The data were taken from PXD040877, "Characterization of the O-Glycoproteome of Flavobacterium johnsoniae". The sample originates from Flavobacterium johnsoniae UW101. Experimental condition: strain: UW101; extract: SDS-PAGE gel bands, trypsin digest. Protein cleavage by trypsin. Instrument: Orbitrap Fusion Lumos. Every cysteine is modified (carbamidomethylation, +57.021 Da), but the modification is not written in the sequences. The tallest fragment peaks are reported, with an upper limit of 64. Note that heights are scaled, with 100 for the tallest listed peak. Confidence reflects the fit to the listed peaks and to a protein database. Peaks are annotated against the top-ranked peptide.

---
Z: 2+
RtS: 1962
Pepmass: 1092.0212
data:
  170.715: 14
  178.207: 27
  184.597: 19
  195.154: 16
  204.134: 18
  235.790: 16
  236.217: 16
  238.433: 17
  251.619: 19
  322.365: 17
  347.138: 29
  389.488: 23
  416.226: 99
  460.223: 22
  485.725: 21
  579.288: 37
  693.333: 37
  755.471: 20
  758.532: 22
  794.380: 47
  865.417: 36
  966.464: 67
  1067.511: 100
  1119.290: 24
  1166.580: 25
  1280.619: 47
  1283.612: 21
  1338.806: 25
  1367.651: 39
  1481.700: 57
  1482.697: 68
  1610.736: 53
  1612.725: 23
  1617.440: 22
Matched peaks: 347.138 int. SMQ; 416.226 y4; 460.223 b4; 579.288 y5; 693.333 y6; 794.380 y7; 865.417 y8; 966.464 y9; 1067.511 y10; 1166.580 y11; 1280.619 y12; 1367.651 y13; 1481.700 y14; 1482.697 y14 iso1; 1610.736 y15
First choice: ISMQLENSNVTTATNYPSGR - firm
PTMs: none
Chemical formula: C90H147N27O34S
Calculated monoisotopic mass: 2182.0324 Da
Precursor mass error: -2.1 ppm
Explained intensity: 67%
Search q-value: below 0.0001
Protein match: Candidate beta-1,3-glucanase Glycoside hydrolase family 16 (Fjoh_4177, A5FC91)
Residues: 463-482
Order taken from the database: I1-Q4, P17-R20